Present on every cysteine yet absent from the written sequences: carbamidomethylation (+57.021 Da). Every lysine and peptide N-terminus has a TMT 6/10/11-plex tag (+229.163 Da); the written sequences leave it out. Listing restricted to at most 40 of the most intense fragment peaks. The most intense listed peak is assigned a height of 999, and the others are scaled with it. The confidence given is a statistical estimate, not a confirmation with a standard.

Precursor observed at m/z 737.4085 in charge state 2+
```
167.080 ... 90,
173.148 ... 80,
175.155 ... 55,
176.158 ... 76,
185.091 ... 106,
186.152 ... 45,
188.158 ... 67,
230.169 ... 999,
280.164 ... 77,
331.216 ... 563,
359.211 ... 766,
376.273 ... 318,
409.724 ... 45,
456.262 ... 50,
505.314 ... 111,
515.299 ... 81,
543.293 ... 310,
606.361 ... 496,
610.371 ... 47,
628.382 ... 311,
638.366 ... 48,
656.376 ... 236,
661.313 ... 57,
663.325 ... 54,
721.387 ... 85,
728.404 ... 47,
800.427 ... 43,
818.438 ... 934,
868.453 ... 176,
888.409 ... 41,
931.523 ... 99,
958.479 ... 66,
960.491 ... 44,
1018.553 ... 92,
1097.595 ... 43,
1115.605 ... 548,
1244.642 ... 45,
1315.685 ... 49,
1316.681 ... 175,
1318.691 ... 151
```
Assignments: 376.273 = y1 | 505.314 = y2 | 606.361 = y3 | 721.387 = y4 | 818.438 = y5 | 409.724 = y5²⁺ | 931.523 = y6 | 1018.553 = y7 | 1115.605 = y8 | 359.211 = b1 | 456.262 = b2 | 543.293 = b3 | 656.376 = b4 | 868.453 = b6 | 800.427 = y5-H2O | 1097.595 = y8-H2O | 638.366 = b4-H2O | 331.216 = a1 | 515.299 = a3 | 628.382 = a4 | 728.404 = p-H2O²⁺ | 167.080 = internal PS-H2O | 185.091 = internal PS | 230.169 = tag ion
Candidate: EPSLPDTEK
Conf.: 99%
Not ruled out: none in contention
Modified residues: only the fixed ones
Precursor mass error: -7.0 ppm
Matched intensity: 85%
Backbone bonds with an ion: 8 of 8
Residues the ladder does not order: none

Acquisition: Protease used: trypsin. The technique used to fragment the peptides was HCD.